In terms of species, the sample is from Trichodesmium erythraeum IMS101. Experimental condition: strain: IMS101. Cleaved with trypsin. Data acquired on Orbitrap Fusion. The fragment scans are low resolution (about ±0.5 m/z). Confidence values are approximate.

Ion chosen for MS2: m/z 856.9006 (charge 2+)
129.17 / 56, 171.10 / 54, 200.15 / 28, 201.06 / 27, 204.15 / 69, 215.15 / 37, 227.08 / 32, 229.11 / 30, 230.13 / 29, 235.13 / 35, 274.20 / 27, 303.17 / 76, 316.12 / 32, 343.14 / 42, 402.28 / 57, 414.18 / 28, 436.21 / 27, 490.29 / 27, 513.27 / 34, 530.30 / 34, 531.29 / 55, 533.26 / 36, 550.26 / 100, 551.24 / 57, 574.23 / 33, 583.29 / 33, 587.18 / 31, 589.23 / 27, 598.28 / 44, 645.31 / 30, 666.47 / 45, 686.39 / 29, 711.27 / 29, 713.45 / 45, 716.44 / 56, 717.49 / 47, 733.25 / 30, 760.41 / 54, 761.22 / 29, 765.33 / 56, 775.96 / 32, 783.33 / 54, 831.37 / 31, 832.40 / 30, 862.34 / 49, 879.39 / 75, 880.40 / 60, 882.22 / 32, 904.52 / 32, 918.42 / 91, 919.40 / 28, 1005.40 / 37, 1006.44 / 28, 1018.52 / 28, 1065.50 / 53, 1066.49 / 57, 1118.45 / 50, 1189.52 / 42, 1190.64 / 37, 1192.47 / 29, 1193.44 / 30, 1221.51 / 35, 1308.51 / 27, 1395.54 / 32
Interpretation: IGFSSSEEC[Carbamidomethyl]WQVVGK, 0.99
PTMs: carbamidomethylation on C9
Formula: C75H113N19O25S
Species: Trichodesmium erythraeum
Specificity: one end was not made by the enzyme
Residues the ladder does not order: I1-G2, S6-E7, E8-C9, G14-K15
Assignments: y_2 204.15 | y_3 303.17 | y_4 402.28 | y_5 530.30 | y_6 716.44 | y_8 1005.40 | y_10 1221.51 | y_11 1308.51 | y_12 1395.54 | b_2 171.10 | y_1-H2O 129.17 | y_8 M+1 1006.44